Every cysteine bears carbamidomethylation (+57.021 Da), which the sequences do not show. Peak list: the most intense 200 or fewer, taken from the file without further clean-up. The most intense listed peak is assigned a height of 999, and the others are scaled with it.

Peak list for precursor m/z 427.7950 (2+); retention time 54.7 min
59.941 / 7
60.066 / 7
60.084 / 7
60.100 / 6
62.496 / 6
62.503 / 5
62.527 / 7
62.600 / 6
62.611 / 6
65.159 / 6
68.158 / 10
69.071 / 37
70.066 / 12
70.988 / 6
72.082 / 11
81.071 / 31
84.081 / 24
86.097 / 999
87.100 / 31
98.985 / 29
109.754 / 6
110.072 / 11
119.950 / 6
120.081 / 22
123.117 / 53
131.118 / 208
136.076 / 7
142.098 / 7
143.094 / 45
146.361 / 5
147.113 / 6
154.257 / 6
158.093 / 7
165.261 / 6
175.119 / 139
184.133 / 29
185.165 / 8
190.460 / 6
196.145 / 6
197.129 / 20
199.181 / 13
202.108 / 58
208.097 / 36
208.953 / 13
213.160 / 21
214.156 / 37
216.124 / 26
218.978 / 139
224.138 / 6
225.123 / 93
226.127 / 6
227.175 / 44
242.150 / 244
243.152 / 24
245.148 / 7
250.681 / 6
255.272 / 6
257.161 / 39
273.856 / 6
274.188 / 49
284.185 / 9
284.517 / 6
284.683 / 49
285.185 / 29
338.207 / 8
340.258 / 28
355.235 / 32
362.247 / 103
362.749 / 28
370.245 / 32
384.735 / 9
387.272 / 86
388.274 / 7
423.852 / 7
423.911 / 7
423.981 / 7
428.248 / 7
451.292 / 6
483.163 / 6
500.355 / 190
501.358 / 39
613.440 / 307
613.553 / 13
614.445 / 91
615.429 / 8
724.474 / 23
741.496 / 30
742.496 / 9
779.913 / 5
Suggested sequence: IQIILVR
Match confidence: confident, 99%
Mods: none
Precursor mass error: +0.6 ppm
Residues the ladder does not order: none
Peak identities:
y1+	175.119
y2+	274.188
y3+	387.272
y4+	500.355
y4++	250.681
y5+	613.440
y6+	741.496
b2+	242.150
b3+	355.235
y1-NH3+	158.093
y2-NH3+	257.161
y3-NH3+	370.245
y6-NH3+	724.474
b2-H2O+	224.138
b2-NH3+	225.123
b3-NH3+	338.207
b4-NH3+	451.292
a2+	214.156
internal LV-CO	185.165
internal II-CO	199.181
internal LV	213.160
internal II	227.175
internal IIL	340.258
imm(V)	72.082
imm(L/I)	86.097
imm(L/I) isotope	87.100
b2-NH3+ isotope	226.127
b2+ isotope	243.152
y3+ isotope	388.274
y4+ isotope	501.358
y5+ isotope	614.445
y6+ isotope	742.496

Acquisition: The sample material stems from Drosophila melanogaster. The sample: material: flight muscle. Protease: trypsin. Spectra were acquired by HCD fragmentation; the instrument was Q Exactive HF.